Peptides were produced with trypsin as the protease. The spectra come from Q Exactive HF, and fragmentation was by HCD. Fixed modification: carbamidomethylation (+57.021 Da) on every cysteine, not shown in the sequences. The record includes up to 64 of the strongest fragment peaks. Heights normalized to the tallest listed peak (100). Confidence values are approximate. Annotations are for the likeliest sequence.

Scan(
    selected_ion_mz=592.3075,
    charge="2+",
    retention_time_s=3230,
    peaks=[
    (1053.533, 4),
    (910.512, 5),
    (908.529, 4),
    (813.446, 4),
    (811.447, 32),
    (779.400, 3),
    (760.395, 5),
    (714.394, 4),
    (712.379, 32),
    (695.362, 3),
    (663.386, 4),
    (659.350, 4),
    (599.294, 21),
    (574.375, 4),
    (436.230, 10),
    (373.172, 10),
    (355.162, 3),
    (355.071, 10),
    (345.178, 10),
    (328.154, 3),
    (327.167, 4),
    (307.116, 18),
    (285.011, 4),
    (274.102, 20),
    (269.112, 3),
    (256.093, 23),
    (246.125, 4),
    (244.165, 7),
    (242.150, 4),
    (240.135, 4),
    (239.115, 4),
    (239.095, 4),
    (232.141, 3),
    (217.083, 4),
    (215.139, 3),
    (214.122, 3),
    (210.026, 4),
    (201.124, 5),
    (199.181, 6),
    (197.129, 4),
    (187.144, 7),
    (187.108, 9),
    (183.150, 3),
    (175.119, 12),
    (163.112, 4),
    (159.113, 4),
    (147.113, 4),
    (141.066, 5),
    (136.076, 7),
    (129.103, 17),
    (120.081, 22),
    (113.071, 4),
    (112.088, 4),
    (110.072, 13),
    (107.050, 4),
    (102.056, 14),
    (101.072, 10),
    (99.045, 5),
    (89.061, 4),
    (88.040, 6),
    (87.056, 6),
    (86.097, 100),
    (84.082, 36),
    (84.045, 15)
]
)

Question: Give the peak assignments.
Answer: Imm-L/I at 86.097; y6 at 712.379; y7 at 811.447; b3-H2O at 256.093; Imm-F at 120.081; y5 at 599.294; b3 at 274.102; y1 at 175.119; a4 at 345.178; b4 at 373.172; y4 at 436.230; Imm-Y at 136.076; Imm-D at 88.040; b2-H2O at 141.066; y8 at 910.512; TD internal at 217.083; Imm-R-NH3 at 112.088; b4-H2O at 355.162; y2 at 232.141

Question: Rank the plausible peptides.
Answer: GTDVVLYGFGR, 0.99

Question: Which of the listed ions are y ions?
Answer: y1, y2, y4, y5, y6, y7 and y8.

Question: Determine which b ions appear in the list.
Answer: b3 and b4.

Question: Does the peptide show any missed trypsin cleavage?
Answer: No, none.

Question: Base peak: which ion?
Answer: The peak at m/z 86.097 belongs to Imm-L/I, i.e. the immonium ion of leucine or isoleucine.